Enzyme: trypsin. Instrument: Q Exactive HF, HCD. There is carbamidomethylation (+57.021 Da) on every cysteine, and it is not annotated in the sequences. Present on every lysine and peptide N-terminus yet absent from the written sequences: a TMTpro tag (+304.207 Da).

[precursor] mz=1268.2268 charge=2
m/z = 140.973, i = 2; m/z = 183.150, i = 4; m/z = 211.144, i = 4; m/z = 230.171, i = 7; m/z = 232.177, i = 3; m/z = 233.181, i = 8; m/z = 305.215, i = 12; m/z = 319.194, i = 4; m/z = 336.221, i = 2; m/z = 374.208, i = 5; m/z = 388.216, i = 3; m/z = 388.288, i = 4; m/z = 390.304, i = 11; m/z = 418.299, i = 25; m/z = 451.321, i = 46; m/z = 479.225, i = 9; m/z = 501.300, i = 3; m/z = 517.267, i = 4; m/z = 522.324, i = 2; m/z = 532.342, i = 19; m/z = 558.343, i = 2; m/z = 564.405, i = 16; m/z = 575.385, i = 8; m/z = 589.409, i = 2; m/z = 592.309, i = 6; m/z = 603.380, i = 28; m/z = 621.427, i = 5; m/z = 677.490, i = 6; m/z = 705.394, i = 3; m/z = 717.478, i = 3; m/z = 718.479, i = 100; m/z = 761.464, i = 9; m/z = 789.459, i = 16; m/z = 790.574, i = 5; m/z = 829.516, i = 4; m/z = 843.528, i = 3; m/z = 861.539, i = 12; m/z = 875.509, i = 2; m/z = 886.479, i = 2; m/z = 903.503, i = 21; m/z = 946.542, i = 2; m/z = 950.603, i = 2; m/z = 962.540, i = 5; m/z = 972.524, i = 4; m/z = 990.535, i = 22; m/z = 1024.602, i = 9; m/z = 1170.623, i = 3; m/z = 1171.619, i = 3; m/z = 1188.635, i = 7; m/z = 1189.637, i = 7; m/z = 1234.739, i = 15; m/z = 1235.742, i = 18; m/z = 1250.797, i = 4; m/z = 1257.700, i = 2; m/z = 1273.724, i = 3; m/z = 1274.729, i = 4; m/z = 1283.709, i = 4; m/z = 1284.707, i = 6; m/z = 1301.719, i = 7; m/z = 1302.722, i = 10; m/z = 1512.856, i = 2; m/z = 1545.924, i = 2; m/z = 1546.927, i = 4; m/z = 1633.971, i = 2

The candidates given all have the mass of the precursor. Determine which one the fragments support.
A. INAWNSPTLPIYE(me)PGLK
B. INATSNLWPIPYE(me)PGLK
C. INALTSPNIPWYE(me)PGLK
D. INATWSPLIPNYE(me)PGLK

A

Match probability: 90%
Marked peaks: int. LP-28 at 183.150 | int. LP at 211.144 | whole tag at 305.215 | int. PIY at 374.208 | a1 at 390.304 | b1 at 418.299 | y1 at 451.321 | int. PIYE(me) at 517.267 | b2 at 532.342 | y2 at 564.405 | a3 at 575.385 | b3 at 603.380 | y3 at 621.427 | y4 at 718.479 | a4 at 761.464 | b4 at 789.459 | y5-18 at 843.528 | y5 at 861.539 | a5 at 875.509 | b5-17 at 886.479 | b5 at 903.503 | a6 at 962.540 | b6-18 at 972.524 | b6 at 990.535 | y6 at 1024.602 | b8-18 at 1170.623 | b8-17 at 1171.619 | b8 at 1188.635 | b8 M+1 at 1189.637 | y8 at 1234.739 | y8 M+1 at 1235.742 | a9 at 1273.724 | a9 M+1 at 1274.729 | b9-18 at 1283.709 | b9-18 M+1 at 1284.707 | b9 at 1301.719 | b9 M+1 at 1302.722 | y11 at 1545.924